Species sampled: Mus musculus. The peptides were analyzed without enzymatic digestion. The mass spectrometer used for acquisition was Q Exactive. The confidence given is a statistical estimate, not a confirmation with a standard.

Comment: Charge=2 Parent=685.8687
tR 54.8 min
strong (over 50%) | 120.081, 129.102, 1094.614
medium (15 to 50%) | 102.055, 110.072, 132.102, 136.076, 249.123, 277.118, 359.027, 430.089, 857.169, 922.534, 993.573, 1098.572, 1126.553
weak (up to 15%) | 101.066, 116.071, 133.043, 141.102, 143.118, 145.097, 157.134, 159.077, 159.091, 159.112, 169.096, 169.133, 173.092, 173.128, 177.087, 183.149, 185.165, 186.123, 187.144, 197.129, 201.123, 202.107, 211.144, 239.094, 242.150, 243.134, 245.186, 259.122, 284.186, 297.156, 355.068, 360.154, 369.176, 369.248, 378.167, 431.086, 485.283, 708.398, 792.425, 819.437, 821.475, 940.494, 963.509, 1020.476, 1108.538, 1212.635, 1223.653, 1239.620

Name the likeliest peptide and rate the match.
FETATLRSGYLL - 0.99

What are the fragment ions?
132.102 is y1; 245.186 is y2; 708.398 is y6; 922.534 is y8; 993.573 is y9; 1094.614 is y10; 1223.653 is y11; 277.118 is b2; 378.167 is b3; 819.437 is b7; 1126.553 is b10; 1239.620 is b11; 360.154 is b3-H2O; 1108.538 is b10-H2O; 249.123 is a2; 145.097 is internal-TA-CO; 173.092 is internal-TA; 102.055 is immonium E; 120.081 is immonium F; 136.076 is immonium Y